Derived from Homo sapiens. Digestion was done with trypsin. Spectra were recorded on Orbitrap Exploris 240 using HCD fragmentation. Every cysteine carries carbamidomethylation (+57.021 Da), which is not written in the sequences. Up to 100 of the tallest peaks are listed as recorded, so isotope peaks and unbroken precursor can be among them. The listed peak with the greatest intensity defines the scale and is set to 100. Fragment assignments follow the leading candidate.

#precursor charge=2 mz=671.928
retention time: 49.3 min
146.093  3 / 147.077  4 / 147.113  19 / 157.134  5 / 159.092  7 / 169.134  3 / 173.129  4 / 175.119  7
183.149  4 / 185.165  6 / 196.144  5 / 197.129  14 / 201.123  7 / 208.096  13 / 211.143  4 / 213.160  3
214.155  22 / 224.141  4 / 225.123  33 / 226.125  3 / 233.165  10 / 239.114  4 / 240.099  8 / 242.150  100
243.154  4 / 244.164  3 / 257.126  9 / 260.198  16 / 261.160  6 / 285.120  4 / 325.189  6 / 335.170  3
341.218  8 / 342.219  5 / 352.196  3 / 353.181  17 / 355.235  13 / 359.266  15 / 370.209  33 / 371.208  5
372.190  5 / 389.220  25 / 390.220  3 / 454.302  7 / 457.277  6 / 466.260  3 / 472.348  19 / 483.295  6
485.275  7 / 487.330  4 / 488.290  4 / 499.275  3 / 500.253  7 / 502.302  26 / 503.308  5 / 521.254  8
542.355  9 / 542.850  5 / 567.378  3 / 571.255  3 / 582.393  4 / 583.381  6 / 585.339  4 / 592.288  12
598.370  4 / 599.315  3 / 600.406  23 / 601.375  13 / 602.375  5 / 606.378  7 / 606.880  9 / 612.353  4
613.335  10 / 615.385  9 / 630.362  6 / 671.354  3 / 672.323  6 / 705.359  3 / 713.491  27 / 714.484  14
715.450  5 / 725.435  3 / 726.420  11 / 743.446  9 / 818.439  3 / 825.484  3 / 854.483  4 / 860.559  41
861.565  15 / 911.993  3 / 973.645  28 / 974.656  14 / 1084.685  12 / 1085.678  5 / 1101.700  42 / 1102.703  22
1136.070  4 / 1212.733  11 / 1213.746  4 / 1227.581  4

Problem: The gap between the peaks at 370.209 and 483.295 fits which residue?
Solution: Taking the difference yields 113.086, in agreement with leucine or isoleucine (L/I), residue mass 113.084.

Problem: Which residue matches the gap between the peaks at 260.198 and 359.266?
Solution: Peak-to-peak difference 99.068; matches valine (V), residue mass 99.068.

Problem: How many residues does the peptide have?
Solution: It contains 11 residues.

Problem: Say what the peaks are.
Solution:
m/z 147.113: y1+ +K
m/z 260.198: y2+ +L
m/z 359.266: y3+ +V
m/z 472.348: y4+ +L
m/z 600.406: y5+ +Q
m/z 713.491: y6+ +I
m/z 860.559: y7+ +F
m/z 973.645: y8+ +L
m/z 487.330: y8++
m/z 1101.700: y9+ +Q
m/z 615.385: y10++ +Q
m/z 242.150: b2+ +LQ
m/z 370.209: b3+ +Q
m/z 483.295: b4+ +L
m/z 630.362: b5+ +F
m/z 743.446: b6+ +I
m/z 583.381: y5-NH3+
m/z 1084.685: y9-NH3+
m/z 1212.733: y10-NH3+
m/z 224.141: b2-H2O+
m/z 225.123: b2-NH3+
m/z 352.196: b3-H2O+
m/z 353.181: b3-NH3+
m/z 612.353: b5-H2O+
m/z 613.335: b5-NH3+
m/z 725.435: b6-H2O+
m/z 726.420: b6-NH3+
m/z 854.483: b7-NH3+
m/z 214.155: a2+
m/z 715.450: a6+
m/z 185.165: LV-CO internal
m/z 213.160: LV internal
m/z 233.165: LF-CO internal
m/z 257.126: QQ internal
m/z 261.160: LF internal
m/z 341.218: QLV internal
m/z 355.235: IQL internal
m/z 389.220: QLF internal
m/z 454.302: IQLV internal
m/z 502.302: QLFI internal
m/z 226.125: b2-NH3+ isotope
m/z 243.154: b2+ isotope
m/z 390.220: QLF internal isotope
m/z 503.308: QLFI internal isotope
m/z 861.565: y7+ isotope
m/z 974.656: y8+ isotope
m/z 1102.703: y9+ isotope
m/z 1213.746: y10-NH3+ isotope

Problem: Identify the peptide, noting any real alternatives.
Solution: LQQLFIQLVLK (99%)

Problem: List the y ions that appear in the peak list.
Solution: y1, y2, y3, y4, y5, y6, y7, y8, y9 and y10.

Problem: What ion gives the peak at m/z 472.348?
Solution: You are looking at y4+ at m/z 472.348, which corresponds to the last 4 residues (LVLK), charge 1+.

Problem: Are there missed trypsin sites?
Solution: Zero.

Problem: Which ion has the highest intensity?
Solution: Identity of m/z 242.150: b2+ - the first 2 residues (LQ), charge 1+.